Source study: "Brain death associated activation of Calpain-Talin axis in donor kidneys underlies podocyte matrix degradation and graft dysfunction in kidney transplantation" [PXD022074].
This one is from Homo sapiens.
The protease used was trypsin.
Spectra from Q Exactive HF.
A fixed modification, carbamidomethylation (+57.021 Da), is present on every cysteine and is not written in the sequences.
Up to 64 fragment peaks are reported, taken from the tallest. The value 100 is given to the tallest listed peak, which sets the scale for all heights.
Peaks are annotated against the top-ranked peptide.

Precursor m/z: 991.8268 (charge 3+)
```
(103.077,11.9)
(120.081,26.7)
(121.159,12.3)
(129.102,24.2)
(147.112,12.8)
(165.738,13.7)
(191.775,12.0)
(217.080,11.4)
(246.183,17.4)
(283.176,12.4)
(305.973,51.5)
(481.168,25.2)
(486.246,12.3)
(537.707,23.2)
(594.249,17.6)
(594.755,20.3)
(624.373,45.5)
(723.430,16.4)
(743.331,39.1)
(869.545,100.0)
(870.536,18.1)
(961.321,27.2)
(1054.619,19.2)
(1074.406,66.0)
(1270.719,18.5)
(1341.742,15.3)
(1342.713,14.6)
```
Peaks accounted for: 147.112 -> y1 | 246.183 -> y2 | 869.545 -> y8 | 1054.619 -> y10 | 1341.742 -> y13 | 961.321 -> b7 | 481.168 -> b7^2 | 1074.406 -> b8 | 537.707 -> b8^2 | 594.249 -> b9^2 | 743.331 -> b12^2 | 129.102 -> y1-18 | 217.080 -> int. SE | 283.176 -> int. PGK | 624.373 -> int. PGKVIE | 120.081 -> immonium F | 594.755 -> b9^2 iso1
Shortlist:
* [Acetyl]-CHDFQCALLANLFASEGQPGKVIEVK - 0.25
Neutral mass: 2972.459 Da